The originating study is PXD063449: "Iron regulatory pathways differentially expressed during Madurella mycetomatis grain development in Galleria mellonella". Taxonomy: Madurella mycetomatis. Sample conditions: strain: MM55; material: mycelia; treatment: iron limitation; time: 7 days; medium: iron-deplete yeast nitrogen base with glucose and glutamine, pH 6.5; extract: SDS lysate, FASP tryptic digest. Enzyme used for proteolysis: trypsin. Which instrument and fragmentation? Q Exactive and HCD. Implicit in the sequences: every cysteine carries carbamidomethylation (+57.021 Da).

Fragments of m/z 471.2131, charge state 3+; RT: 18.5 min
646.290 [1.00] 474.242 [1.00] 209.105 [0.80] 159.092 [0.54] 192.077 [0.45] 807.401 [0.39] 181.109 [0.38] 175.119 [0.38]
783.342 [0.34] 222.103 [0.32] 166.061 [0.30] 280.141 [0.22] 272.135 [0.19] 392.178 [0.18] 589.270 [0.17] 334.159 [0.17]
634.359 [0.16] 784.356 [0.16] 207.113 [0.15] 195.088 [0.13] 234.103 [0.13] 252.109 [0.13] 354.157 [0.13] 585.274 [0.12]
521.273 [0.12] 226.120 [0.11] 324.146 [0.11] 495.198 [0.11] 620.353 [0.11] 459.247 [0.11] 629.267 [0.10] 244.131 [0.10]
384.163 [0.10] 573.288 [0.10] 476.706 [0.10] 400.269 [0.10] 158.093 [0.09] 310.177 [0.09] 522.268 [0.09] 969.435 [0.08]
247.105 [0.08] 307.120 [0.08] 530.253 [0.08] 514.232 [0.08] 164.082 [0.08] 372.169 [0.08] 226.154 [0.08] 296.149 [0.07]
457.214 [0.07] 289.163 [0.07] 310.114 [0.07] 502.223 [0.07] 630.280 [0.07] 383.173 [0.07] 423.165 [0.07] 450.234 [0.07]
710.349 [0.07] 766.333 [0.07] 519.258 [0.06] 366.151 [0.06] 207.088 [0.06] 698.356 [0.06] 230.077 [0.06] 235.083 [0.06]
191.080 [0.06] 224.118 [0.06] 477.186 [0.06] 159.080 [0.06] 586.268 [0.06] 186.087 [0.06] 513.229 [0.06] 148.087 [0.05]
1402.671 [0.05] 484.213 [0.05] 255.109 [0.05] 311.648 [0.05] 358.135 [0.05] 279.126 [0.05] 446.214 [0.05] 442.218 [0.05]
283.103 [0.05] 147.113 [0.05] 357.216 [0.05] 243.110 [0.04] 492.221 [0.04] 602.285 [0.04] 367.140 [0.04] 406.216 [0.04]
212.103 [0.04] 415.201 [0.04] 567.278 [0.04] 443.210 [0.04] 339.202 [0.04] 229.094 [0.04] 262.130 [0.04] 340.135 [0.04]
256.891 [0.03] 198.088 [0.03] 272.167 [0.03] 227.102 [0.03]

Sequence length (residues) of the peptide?
Residue count: 12.

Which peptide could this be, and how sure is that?
AHAYWHGDGQNR
Match confidence: 0.99

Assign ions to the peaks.
y1-NH3+ = 158.09; imm(W) = 159.09; y1+ = 175.12; a2+ = 181.11; GQ internal = 186.09; HG internal = 195.09; b2+ = 209.11; b4++ = 222.10; GDG internal = 230.08; QN internal = 243.11; b3-H2O+ = 262.13; y2-NH3+ = 272.14; b3+ = 280.14; y2+ = 289.16; WH-CO internal = 296.15; HGD internal = 310.11; WH internal = 324.15; GDGQ internal = 358.14; HAY internal = 372.17; y7-H2O++ = 383.17; y7++ = 392.18; b4+ = 443.21; y4-NH3+ = 457.21; y4+ = 474.24; y8-NH3++ = 476.71; y5+ = 589.27; y6-NH3+ = 629.27; y6+ = 646.29; b6+ = 766.33; y7+ = 783.34; y8+ = 969.44
Apparently also in the isolation window: HNNQIPHNHFR, charge 3, m/z 471.90; its peaks: b2+ = 252.11; b3+ = 366.15; y3+ = 459.25; y4+ = 573.29; y5+ = 710.35; y6+ = 807.40